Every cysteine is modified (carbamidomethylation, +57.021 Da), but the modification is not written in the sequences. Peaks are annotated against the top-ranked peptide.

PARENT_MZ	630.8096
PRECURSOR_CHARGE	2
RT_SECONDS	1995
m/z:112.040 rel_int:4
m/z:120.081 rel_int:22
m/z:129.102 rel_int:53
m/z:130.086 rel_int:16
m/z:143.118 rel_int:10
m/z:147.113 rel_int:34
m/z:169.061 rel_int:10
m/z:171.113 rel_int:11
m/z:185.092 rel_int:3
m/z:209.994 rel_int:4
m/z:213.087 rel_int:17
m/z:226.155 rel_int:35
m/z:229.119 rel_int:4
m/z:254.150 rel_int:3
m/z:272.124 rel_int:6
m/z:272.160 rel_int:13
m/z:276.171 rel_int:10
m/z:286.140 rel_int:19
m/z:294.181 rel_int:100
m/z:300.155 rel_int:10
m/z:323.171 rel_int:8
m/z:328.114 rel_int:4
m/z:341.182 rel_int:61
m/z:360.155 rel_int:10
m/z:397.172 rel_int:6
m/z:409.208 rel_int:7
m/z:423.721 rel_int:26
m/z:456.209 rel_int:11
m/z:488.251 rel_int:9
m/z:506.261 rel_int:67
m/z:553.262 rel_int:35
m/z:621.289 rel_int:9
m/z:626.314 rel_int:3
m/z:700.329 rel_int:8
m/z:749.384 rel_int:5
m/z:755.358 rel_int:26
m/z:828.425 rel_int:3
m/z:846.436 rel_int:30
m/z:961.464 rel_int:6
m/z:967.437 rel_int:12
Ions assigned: {"120.081": "immonium F", "129.102": "y1-H2O+", "130.086": "y1-NH3+", "143.118": "internal GL-CO", "147.113": "y1+", "169.061": "b2-H2O+", "171.113": "internal GL", "185.092": "internal DP-CO", "213.087": "internal DP", "226.155": "internal PK", "229.119": "internal LD", "272.160": "a3+", "276.171": "y2-H2O+", "286.140": "internal GLD", "294.181": "y2+", "300.155": "b3+", "328.114": "internal DPD", "341.182": "internal DPK", "360.155": "internal PDF", "397.172": "b4-H2O+", "409.208": "y3+", "423.721": "y7++", "456.209": "internal DPKD", "488.251": "y4-H2O+", "506.261": "y4+", "553.262": "internal PKDPD", "621.289": "y5+", "700.329": "internal PKDPDF", "749.384": "y6+", "755.358": "b7+", "828.425": "y7-H2O+", "846.436": "y7+", "961.464": "y8+", "967.437": "b9+"}
Proposed peptide: [Acetyl]-SGLDPKDPDFK [near certain]
Mods: acetylation on the N-terminus; Formula: C56H85N13O20; Bond coverage: 8 of 10; Residues whose order the peaks leave open: S1-L3

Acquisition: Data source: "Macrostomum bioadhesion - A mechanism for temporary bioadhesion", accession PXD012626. The sample was prepared from Macrostomum lignano. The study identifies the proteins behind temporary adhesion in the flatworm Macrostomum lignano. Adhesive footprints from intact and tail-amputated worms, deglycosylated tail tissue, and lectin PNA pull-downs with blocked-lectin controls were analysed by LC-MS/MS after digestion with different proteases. Sample details: strain: DV1. Proteolytic enzyme: trypsin. Fragment spectra were generated by HCD and measured on Q Exactive.